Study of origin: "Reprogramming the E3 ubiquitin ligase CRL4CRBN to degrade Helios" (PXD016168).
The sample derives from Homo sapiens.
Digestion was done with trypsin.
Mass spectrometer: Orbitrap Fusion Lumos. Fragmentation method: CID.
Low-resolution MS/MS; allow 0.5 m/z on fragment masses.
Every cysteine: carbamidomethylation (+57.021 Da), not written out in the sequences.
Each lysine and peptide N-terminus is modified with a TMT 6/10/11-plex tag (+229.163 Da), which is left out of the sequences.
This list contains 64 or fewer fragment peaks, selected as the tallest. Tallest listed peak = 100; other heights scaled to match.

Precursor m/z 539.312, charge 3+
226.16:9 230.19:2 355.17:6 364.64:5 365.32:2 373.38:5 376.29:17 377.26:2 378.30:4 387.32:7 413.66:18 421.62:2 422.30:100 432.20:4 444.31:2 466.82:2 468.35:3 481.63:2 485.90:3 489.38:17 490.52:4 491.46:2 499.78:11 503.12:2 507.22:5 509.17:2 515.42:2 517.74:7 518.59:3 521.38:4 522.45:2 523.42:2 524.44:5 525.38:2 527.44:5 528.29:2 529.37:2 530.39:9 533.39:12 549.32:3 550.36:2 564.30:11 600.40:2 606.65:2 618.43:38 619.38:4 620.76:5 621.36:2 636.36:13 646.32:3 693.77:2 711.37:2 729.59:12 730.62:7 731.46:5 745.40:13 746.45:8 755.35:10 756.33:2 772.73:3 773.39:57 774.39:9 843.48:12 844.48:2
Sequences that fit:
1. AFTSHPQELK, confident, 99%
Modifications: only the fixed ones; Formula: C68[13C]8H120N16[15N]2O20; Theoretical neutral mass: 1614.9135 Da; Explained intensity: 66%; Backbone bonds with an ion: 7 of 9; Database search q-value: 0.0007; Protein match: Nephrocystin-4 (NPHP4, O75161); Residues: 1263-1272; Taxon: Homo sapiens
Peak labels: 376.29 is y1, 377.26 is y1 13C, 387.32 is b5^2, 422.30 is y5^2, 489.38 is y2, 490.52 is y2 13C, 499.78 is b7^2, 521.38 is a3, 533.39 is precursor-H2O^3, 549.32 is b3, 564.30 is b8^2, 600.40 is y3-H2O, 618.43 is y3, 619.38 is y3 13C, 636.36 is b4, 746.45 is y4, 755.35 is b5-H2O, 756.33 is b5-H2O 13C, 773.39 is b5, 774.39 is b5 13C, 843.48 is y5, 844.48 is y5 13C